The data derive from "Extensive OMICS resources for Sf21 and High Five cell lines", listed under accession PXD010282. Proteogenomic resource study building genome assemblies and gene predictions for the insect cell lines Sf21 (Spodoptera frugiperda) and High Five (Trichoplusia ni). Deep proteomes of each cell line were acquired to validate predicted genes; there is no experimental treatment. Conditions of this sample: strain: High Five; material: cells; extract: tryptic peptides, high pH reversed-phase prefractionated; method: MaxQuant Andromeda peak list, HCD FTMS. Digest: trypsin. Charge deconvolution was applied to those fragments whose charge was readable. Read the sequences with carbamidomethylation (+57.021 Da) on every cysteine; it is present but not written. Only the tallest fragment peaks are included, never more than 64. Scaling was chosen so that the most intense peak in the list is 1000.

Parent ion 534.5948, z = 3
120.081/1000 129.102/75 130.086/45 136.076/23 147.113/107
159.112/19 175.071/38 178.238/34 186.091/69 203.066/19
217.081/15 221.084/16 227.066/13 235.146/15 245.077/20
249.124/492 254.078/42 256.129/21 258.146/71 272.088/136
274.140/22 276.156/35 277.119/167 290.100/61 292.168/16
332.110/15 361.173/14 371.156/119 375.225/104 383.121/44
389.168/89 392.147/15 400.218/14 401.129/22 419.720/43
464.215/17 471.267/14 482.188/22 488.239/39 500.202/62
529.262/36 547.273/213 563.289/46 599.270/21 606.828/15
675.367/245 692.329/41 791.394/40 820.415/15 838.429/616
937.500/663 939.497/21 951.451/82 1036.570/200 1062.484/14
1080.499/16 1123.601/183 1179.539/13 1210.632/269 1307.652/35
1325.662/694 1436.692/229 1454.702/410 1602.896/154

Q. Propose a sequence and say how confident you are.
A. FEDSSVVYKGDVEK
Estimated probability: 99%

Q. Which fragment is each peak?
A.
120.081: immonium F
129.102: y1-H2O
130.086: y1-NH3
136.076: immonium Y
147.113: y1
175.071: int(SS)
203.066: int(DS)
217.081: int(ED-CO)
227.066: int(ED-H2O)
245.077: int(ED)
249.124: a2
258.146: y2-H2O
272.088: int(DSS-H2O)
274.140: y5²⁺
276.156: y2
277.119: b2
290.100: int(DSS)
292.168: int(YK)
332.110: int(EDS)
375.225: y3
389.168: int(DSSV)
392.147: b3
400.218: int(KGDV)
419.720: y7²⁺
464.215: int(YKGD)
529.262: y5-H2O
547.273: y5
675.367: y6
820.415: y7-H2O
838.429: y7
937.500: y8
1036.570: y9
1123.601: y10
1210.632: y11
1307.652: y12-H2O
1325.662: y12
1436.692: y13-H2O
1454.702: y13

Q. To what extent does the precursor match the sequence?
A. Calc. m/z 534.5946, error +0.3 ppm.

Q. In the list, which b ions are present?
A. b2 and b3.